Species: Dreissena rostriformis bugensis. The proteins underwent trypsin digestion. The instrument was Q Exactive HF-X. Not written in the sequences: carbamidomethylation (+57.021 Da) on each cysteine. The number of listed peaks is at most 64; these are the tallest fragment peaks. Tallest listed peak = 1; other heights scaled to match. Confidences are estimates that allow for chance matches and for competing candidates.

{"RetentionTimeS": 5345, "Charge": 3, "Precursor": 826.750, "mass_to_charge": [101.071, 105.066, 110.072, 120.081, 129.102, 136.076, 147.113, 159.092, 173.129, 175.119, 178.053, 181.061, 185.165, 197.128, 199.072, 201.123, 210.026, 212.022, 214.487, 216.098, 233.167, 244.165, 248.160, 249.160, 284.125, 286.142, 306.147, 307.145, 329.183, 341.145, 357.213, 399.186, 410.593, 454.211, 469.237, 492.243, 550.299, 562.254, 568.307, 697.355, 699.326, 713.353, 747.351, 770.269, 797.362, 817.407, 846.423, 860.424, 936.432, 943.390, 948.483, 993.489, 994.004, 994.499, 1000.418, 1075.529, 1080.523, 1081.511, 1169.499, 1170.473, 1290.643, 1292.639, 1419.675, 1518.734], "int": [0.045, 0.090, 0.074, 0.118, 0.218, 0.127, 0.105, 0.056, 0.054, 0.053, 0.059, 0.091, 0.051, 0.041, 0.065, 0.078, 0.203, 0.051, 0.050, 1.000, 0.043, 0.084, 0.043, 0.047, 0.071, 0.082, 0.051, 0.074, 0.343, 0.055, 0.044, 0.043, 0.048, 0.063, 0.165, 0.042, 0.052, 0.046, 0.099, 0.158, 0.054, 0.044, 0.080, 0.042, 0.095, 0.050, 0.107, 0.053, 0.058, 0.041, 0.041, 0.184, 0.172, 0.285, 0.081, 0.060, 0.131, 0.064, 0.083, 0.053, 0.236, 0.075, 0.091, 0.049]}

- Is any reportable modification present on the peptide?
  Nope.

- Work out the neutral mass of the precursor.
  The neutral mass is 2477.228 Da, from (m/z − 1.00728) × 3.

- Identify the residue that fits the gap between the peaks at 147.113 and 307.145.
  The observed gap, 160.032, agrees with the residue mass of cysteine (C) with carbamidomethylation, 160.031.

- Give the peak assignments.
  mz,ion
101.071,immonium Q
120.081,immonium F
129.102,y1-H2O
136.076,immonium Y
147.113,y1
173.129,IS-CO internal
197.128,PV internal
199.072,b2-NH3
201.123,IS internal
216.098,b2
284.125,PAD internal
307.145,y2
329.183,b3
341.145,PADG internal
357.213,KVE internal
399.186,y6++
454.211,y3
469.237,PADGK internal
492.243,b4
568.307,PADGKV internal
797.362,y6
993.489,y8
994.004,y18++
994.499,y18++ iso1
1075.529,y19++
1080.523,y9
1290.643,y11
1419.675,y12
1518.734,y13

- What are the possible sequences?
  SQIYPADGKVEPISPVNTQFCK
Chance of being right: 0.99
Competing matches: none close

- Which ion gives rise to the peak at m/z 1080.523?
  Ion y9 is the peak at m/z 1080.523: the last 9 residues (SPVNTQFCK), charge 1+.

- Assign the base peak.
  The annotation at m/z 216.098 is b2, which stands for the first 2 residues (SQ), charge 1+.

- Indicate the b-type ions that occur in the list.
  b2, b3 and b4.

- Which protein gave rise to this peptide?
  Protein phosphatase 1 regulatory subunit 21 (DPMN_095927, A0A9D4L8U2, Dreissena polymorpha), residues 278 to 299.